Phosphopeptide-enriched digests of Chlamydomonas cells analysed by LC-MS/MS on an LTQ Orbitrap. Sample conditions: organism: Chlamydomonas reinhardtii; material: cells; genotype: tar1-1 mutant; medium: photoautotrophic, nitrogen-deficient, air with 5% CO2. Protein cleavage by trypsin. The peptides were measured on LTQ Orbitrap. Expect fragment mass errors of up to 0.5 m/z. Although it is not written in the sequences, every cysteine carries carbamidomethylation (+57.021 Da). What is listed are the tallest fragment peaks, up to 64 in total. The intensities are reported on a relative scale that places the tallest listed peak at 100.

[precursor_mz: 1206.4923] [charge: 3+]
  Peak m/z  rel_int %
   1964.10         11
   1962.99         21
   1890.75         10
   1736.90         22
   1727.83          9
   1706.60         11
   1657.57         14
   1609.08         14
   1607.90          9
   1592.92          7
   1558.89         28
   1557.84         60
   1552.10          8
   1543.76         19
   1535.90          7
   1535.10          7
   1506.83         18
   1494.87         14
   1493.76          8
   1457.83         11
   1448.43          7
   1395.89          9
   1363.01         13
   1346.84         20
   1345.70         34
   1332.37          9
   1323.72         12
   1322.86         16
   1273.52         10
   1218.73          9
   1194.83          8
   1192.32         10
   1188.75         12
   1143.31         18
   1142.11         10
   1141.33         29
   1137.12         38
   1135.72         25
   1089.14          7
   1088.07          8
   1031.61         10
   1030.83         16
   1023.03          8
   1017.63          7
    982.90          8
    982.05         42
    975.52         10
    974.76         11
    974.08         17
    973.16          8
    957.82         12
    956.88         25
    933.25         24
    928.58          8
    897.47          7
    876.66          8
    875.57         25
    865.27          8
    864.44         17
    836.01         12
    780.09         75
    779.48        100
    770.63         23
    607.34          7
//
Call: AAGGHNVGYES[Phospho]DDS[Phospho]NAGQGLPDGAGGEVGGEVVESAK
Match probability: 40%
Other candidates: AAGGHNVGY[Phospho]ESDDS[Phospho]NAGQGLPDGAGGEVGGEVVESAK, probability 30%; AAGGHNVGY[Phospho]ES[Phospho]DDSNAGQGLPDGAGGEVGGEVVESAK, probability 20%
Measured neutral mass: 3616.455 Da
Fragment ions (first sequence):
b_7 607.34
y_17++ 779.48
y_18++ 836.01
y_19++ 864.44
y_9 875.57
y_9 13C 876.66
y_21++ 956.88
b_19++ or y_10 974.76
b_20-H3PO4++ 982.05
b_20++ or b_21-H3PO4++ 1030.83
b_22-H3PO4++ 1088.07
b_22++ 1137.12
b_27-H3PO4++ 1273.52
b_27++ or y_27-H2O++ 1322.86
y_15 1345.70
y_15 13C 1346.84
b_28-H2O++ 1363.01
b_31++ 1493.76
y_17 1557.84
y_17 13C 1558.89
b_33++ 1592.92
b_34++ 1657.57
y_19 1727.83
b_18 1890.75